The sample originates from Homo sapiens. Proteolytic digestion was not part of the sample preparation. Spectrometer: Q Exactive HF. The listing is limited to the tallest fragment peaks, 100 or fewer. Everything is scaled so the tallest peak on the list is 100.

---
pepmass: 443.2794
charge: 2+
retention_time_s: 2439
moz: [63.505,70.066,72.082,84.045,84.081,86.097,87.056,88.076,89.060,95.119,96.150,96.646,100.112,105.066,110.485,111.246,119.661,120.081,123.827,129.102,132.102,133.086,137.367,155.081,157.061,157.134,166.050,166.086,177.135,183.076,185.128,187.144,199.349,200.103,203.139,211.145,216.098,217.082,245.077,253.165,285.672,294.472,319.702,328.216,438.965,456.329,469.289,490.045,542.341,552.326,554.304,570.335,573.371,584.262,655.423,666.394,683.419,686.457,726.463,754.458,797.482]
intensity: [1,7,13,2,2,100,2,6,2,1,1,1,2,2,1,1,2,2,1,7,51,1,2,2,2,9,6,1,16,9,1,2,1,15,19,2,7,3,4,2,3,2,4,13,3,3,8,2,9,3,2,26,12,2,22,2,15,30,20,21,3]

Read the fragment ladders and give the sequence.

Precursor m/z 443.2794, charge 2+, neutral mass 884.544 Da.

Here is the y series, read from the C-terminus and starting from water plus a proton (19.018):
y1 132.102: +113.084 = L/I
y2 203.139: +71.037 = A
y 573.371: +370.232 = residues left unassigned
y 686.457: +113.086 = L/I
End of the y ladder to MH+: 199.09 = a gap consistent with A + Q

The b series goes from the N-terminus, and its starting value is a proton (1.007):
b2 200.103: +199.096 = a gap consistent with A + Q
b4 469.289: +269.186 = a gap consistent with L/I + R
b5 570.335: +101.046 = T
b6 683.419: +113.084 = L/I
b7 754.458: +71.039 = A
Delta mass, final b ion to full peptide (MH+ minus water): 113.08 = L/I

The complement of y 573.371 lies 156.10 from b 469.289: R

Reading, N- to C-terminus: {199.096}LRTLAL (unresolved stretches are given as masses). Mass does not tell L from I, so L stands for either.

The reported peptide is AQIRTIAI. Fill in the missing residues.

The gap of 199.096 is AQ, calculated 199.096.
The whole peptide comes to 884.544 Da, against 884.544 measured.

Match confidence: 99%
Marked peaks: 84.05 = imm(Q-NH3) | 86.10 = imm(L/I) | 132.10 = y1 | 183.08 = b2-NH3 | 185.13 = y2-H2O | 200.10 = b2 | 203.14 = y2 | 285.67 = b5++ | 469.29 = b4 | 542.34 = a5 | 552.33 = b5-H2O | 570.34 = b5 | 573.37 = y5 | 655.42 = a6 | 666.39 = b6-NH3 | 683.42 = b6 | 686.46 = y6 | 726.46 = a7 | 754.46 = b7 | 797.48 = y7-NH3